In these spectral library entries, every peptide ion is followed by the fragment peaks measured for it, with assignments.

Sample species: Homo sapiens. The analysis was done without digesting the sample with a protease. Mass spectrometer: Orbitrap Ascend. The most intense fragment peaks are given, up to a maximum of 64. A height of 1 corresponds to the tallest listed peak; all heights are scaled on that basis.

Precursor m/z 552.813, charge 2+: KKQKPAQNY
(118.8552;0.014)
(121.3276;0.016)
(126.7947;0.013)
(129.1023;0.092)
(132.9747;0.014)
(135.0283;0.017)
(136.0762;0.020) Imm-Y
(178.0788;0.015)
(222.1610;0.016)
(224.9115;0.017)
(239.1501;0.017)
(243.1469;0.017)
(257.1975;0.024) b2
(279.0978;0.019) y2-NH3
(281.0520;0.025)
(294.4759;0.019)
(297.1566;0.020) int(PAQ)
(413.2981;0.044)
(426.7469;0.025)
(462.7721;0.029)
(471.2823;0.026)
(503.1907;0.022)
(513.3516;0.021) b4
(521.2917;0.031)
(543.7939;0.036)
(581.8173;0.022)
(592.2747;0.093) y5
(692.2791;0.036)
(697.3557;0.032)
(720.3640;0.036) y6
(738.4447;0.027)
(809.5009;0.039) b7
(831.4006;0.059) y7-NH3
(848.4242;0.031) y7
(923.5334;0.087) b8
(976.5158;0.178) y8
(1040.5664;0.331)
(1087.5988;0.310)
(1104.6173;1.000) parent
Chance of being right: 99%

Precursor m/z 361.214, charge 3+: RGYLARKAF
(112.0869;0.011) Imm-R-NH3
(115.0867;0.014)
(120.0809;0.663) Imm-F
(129.1024;0.111)
(136.0759;0.079) Imm-Y
(157.1086;0.020)
(166.0865;0.133) y1
(191.1182;0.011)
(193.0974;0.011)
(197.1033;0.014) b2-NH3
(211.1195;0.024)
(214.1302;0.039) b2
(237.1235;0.015) y2
(268.1774;0.021)
(318.1445;0.013)
(343.0158;0.011)
(343.1205;0.010)
(346.2132;0.013)
(349.1987;0.111) a3
(356.2410;0.016) int(ARK)
(377.1937;0.198) b3
(422.7675;0.028)
(426.7112;0.015)
(440.7101;0.017)
(458.7784;0.043) b8++
(462.2828;0.032) a4
(490.2779;0.067) b4
(504.2945;0.021) y4-NH3
(521.3199;0.030) y4
(533.3209;0.021) a5
(544.2895;0.012) b5-NH3
(558.3727;0.011)
(561.3140;0.042) b5
(575.3300;0.025) y5-NH3
(578.3421;0.032)
(592.3571;0.124) y5
(672.3936;0.029)
(675.3938;0.019)
(689.4116;0.052)
(700.3910;0.069) b6-NH3
(705.4415;0.025) y6
(717.4188;0.132) b6
(734.4421;0.149)
(778.4606;0.031)
(786.4628;0.034)
(820.4050;0.035)
(828.4848;0.085) b7-NH3
(845.5110;0.446) b7
(863.5215;0.064)
(871.5245;0.070)
(875.5117;0.022)
(881.5139;0.031)
(888.5535;0.387) a8
(898.5364;0.113) b8-H2O
(899.5286;0.027) b8-NH3
(916.5470;0.040) b8
(917.5338;0.181)
(923.4543;0.016)
(925.5226;0.025) y8
(934.5588;1.000)
(1018.5932;0.048)
(1035.6213;0.330)
(1063.5734;0.051)
(1081.6273;0.343) parent
Chance of being right: 99%